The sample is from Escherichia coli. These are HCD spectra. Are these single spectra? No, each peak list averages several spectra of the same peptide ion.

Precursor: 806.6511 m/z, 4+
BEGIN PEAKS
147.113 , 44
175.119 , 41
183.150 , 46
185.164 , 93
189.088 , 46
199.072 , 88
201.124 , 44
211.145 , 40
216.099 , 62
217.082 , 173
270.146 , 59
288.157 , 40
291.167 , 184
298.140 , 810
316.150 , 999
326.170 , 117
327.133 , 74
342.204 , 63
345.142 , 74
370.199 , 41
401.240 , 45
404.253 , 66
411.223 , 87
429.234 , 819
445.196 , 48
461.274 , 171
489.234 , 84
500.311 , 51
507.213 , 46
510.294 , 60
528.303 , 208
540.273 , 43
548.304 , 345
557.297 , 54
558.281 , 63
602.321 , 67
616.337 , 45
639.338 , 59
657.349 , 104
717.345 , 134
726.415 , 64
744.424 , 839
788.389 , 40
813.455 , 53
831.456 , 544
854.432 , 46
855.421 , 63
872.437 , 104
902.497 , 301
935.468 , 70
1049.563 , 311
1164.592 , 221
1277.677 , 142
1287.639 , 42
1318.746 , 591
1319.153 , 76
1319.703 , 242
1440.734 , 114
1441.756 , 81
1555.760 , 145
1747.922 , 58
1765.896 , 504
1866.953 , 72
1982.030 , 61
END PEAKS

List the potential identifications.
M(+15.99)DPARDTVLVENTPIDYLDFASPVSGLGSK
ID confidence: 95%

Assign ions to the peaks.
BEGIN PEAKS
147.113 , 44 y(1)
175.119 , 41 unknown
183.150 , 46 internal PI-28
185.164 , 93 unknown
189.088 , 46 internal DT-28
199.072 , 88 b(2)-64
201.124 , 44 internal TV
211.145 , 40 internal PI
216.099 , 62 internal NT
217.082 , 173 internal DT
270.146 , 59 unknown
288.157 , 40 unknown
291.167 , 184 y(3)
298.140 , 810 internal DTV-18
316.150 , 999 internal DTV
326.170 , 117 internal PID
327.133 , 74 internal ENT-18
342.204 , 63 internal LVE
345.142 , 74 internal ENT
370.199 , 41 unknown
401.240 , 45 unknown
404.253 , 66 y(4)
411.223 , 87 unknown
429.234 , 819 internal DTVL
445.196 , 48 unknown
461.274 , 171 y(5)
489.234 , 84 internal PIDY
500.311 , 51 unknown
507.213 , 46 internal DYLD
510.294 , 60 unknown
528.303 , 208 unknown
540.273 , 43 unknown
548.304 , 345 y(6)
557.297 , 54 unknown
558.281 , 63 unknown
602.321 , 67 internal PIDYL
616.337 , 45 unknown
639.338 , 59 y(13)^2+
657.349 , 104 unknown
717.345 , 134 internal PIDYLD
726.415 , 64 y(8)-18
744.424 , 839 y(8)
788.389 , 40 unknown
813.455 , 53 y(9)-18
831.456 , 544 y(9)
854.432 , 46 unknown
855.421 , 63 unknown
872.437 , 104 unknown
902.497 , 301 y(10)
935.468 , 70 unknown
1049.563 , 311 y(11)
1164.592 , 221 y(12)
1277.677 , 142 y(13)
1287.639 , 42 unknown
1318.746 , 591 unknown
1319.153 , 76 y(25)^2+
1319.703 , 242 unknown
1440.734 , 114 y(14)
1441.756 , 81 y(14) iso1
1555.760 , 145 b(14)
1747.922 , 58 unknown
1765.896 , 504 y(17)
1866.953 , 72 y(18)
1982.030 , 61 unknown
END PEAKS

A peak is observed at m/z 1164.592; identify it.
The ion y(12) accounts for m/z 1164.592: the last 12 residues (DFASPVSGLGSK), charge 1+.

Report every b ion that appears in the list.
b14.